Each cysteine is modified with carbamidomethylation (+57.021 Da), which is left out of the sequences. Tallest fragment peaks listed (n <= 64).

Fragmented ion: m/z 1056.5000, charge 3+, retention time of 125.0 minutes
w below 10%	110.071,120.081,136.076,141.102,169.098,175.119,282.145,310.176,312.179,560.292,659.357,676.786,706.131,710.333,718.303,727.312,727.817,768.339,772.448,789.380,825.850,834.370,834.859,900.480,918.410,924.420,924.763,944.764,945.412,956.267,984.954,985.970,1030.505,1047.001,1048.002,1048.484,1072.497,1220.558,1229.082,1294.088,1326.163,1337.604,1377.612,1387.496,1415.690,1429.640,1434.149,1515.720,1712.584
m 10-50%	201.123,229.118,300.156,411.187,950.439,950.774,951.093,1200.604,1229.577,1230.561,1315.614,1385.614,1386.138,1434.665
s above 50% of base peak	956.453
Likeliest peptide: DLAPPSEPSESFQ[Deamidated]EHTVDGENQIVFTHR
Estimated confidence: weak, 50%
Alternatives: DLAPPSEPSESFQEHTVDGEN[Deamidated]QIVFTHR, very weak, 20%; DLAPPSEPSESFQEHTVDGENQ[Deamidated]IVFTHR, very weak, 20%
Too few site-determining ions to place the modification firmly.
From protein: Tenascin (TNC, P24821)
Location: 76-103
Protein's organism: Homo sapiens
Fragment assignments (best match): 110.071 (immonium H), 120.081 (immonium F), 141.102 (internal AP-CO), 169.098 (internal AP), 175.119 (y1), 201.123 (a2), 229.118 (b2), 282.145 (b3-H2O), 300.156 (b3), 312.179 (y2), 411.187 (internal PPSE), 560.292 (y4), 659.357 (y5), 710.333 (b7), 772.448 (y6), 789.380 (b8-H2O), 918.410 (b17-NH3++), 1200.604 (y10), 1220.558 (y21-H2O++), 1229.577 (y21++), 1294.088 (y22++), 1337.604 (y23++), 1377.612 (y24-NH3++), 1386.138 (y24++), 1434.665 (y25++)

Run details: Source species: Homo sapiens. Recorded for this sample: material: formalin-fixed paraffin-embedded tumor tissue; clinical group: diffuse large B-cell lymphoma; mixed: patient tumor and super-SILAC cell line standard; extract: tryptic peptides, strong anion exchange fractionation. Protease: trypsin. MS/MS fragmentation: HCD.